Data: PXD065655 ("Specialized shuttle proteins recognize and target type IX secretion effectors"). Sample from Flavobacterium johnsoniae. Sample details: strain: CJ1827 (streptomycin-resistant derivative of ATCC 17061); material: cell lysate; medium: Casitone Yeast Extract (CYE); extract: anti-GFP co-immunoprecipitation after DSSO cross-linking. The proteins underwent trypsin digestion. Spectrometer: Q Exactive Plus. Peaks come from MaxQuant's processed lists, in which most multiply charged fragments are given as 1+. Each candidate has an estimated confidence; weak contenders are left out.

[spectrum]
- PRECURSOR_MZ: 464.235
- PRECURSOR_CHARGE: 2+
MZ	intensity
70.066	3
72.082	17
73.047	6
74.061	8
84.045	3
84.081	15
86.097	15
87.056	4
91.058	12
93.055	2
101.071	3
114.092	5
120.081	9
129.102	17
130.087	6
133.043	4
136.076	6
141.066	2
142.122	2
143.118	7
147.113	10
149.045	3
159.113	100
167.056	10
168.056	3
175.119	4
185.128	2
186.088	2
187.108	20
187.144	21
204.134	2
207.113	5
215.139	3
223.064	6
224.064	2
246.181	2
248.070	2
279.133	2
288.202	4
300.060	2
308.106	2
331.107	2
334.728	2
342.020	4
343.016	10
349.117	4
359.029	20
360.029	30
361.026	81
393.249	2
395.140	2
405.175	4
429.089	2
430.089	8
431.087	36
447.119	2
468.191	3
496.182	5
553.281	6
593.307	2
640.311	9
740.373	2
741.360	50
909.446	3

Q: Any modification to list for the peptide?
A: Yes. Modification list: carbamidomethylation on C5.

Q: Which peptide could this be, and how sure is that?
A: SVTSC(+57.02)FVK, probability 99%

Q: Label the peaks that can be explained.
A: 72.08 is Imm-V | 74.06 is Imm-T | 84.08 is Imm-K-NH3 | 120.08 is Imm-F | 129.10 is y1-H2O | 130.09 is y1-NH3 | 133.04 is Imm-C(cam) | 147.11 is y1 | 159.11 is a2 | 187.11 is b2 | 246.18 is y2 | 331.11 is int(TSC(+57.02)-H2O) | 349.12 is int(TSC(+57.02)) | 393.25 is y3 | 395.14 is int(SC(+57.02)F) | 553.28 is y4 | 640.31 is y5 | 741.36 is y6